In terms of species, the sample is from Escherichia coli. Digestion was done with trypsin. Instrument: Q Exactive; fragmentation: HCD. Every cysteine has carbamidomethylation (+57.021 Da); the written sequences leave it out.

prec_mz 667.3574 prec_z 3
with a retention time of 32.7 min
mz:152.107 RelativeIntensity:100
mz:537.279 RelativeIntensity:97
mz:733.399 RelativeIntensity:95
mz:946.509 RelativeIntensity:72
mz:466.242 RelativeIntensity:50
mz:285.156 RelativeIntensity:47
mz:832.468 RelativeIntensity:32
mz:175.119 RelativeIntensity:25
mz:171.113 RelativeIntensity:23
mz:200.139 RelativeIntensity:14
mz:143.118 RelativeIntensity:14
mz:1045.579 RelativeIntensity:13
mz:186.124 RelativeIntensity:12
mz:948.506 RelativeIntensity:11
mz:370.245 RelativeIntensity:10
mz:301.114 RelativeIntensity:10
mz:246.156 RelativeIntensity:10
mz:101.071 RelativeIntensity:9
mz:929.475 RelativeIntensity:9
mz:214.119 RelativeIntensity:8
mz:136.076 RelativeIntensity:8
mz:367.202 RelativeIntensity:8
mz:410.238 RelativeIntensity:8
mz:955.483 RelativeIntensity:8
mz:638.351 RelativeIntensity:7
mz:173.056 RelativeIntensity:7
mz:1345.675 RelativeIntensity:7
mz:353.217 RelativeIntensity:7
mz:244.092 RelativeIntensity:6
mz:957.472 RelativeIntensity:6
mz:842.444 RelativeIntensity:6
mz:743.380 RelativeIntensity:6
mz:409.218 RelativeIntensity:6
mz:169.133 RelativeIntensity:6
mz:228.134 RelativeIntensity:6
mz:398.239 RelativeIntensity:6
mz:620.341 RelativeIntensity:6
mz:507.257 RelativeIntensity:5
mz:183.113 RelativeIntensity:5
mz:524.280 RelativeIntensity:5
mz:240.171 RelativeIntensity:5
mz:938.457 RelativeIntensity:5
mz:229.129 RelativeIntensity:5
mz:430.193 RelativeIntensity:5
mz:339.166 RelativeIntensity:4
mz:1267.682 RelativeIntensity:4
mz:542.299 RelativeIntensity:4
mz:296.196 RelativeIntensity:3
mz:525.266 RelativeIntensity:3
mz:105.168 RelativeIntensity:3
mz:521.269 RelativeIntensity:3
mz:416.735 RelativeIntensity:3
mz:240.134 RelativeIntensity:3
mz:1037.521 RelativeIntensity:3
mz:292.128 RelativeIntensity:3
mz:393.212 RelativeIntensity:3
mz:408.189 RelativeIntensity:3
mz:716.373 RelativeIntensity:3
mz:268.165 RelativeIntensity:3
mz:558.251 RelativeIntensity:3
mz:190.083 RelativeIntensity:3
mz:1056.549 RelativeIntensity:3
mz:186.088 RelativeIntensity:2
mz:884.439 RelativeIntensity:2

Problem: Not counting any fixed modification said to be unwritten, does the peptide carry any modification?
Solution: Yes. Mods: crotonylation on K14.

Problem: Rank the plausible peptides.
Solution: VANLGSLGDQVNVK[Crotonyl]AGYAR [99%]

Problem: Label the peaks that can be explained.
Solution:
ion	m/z
y5	537.28
y6	733.40
y8	946.51
y4	466.24
b3	285.16
y7	832.47
y1	175.12
b2	171.11
int(NL-CO)	200.14
a2	143.12
y9	1045.58
int(VN-CO)	186.12
a4	370.25
int(GDQ)	301.11
y2	246.16
Imm-Q	101.07
y8-NH3	929.48
int(VN)	214.12
Imm-Y	136.08
y6²⁺	367.20
int(NVK[Crotonyl])	410.24
b10	955.48
b7-NH3	638.35
int(GD)	173.06
y12	1345.68
int(DQ)	244.09
y3	409.22
int(NL)	228.13
b4	398.24
b6-H2O	524.28
int(K[Crotonyl]A-CO)	240.17
b10-NH3	938.46
y2-NH3	229.13
b6	542.30
int(VK[Crotonyl])	296.20
b6-NH3	525.27
y7²⁺	416.74
b11-NH3	1037.52
int(AGY)	292.13
y6-NH3	716.37
int(K[Crotonyl]A)	268.17
int(AN)	186.09